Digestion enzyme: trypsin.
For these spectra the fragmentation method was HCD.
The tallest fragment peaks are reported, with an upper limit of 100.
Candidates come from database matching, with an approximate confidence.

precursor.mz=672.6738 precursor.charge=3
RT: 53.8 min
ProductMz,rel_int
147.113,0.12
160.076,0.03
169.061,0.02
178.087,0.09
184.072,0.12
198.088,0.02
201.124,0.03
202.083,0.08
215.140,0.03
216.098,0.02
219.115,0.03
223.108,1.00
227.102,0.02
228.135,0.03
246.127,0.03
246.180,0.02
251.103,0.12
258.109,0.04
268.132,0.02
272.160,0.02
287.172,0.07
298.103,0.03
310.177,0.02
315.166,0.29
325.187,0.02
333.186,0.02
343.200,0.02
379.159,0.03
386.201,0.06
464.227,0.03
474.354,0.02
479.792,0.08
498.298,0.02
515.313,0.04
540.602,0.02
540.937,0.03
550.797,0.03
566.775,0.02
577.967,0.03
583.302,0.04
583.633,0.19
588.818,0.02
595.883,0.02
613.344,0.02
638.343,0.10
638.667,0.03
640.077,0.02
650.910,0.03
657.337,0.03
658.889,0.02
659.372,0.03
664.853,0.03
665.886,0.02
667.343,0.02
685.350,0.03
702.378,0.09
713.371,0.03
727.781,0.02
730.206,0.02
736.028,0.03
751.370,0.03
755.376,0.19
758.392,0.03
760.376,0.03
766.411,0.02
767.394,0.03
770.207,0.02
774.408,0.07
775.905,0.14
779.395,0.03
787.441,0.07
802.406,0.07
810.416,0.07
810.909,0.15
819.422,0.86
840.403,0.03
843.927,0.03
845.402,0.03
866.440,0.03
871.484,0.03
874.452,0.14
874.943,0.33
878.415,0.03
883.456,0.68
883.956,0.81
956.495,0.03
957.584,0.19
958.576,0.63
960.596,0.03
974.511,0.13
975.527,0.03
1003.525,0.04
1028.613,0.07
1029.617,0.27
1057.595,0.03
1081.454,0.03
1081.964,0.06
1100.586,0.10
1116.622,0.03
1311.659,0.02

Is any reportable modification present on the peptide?
No.

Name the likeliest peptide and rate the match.
SYQSFQTFRLYREYK
Estimated confidence: 99%

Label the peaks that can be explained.
y1 147.113; internal QS-H2O 198.088; internal QS 216.098; a2 223.108; b2 251.103; y2 310.177; b3 379.159; y9++ 638.343; y10++ 702.378; y5 758.392; y11-NH3++ 767.394; y11++ 775.905; y12-H2O++ 810.416; y12-NH3++ 810.909; y12++ 819.422; b13-NH3++ 845.402; y6 871.484; y13-H2O++ 874.452; y13-NH3++ 874.943; y13++ 883.456; y13++ isotope 883.956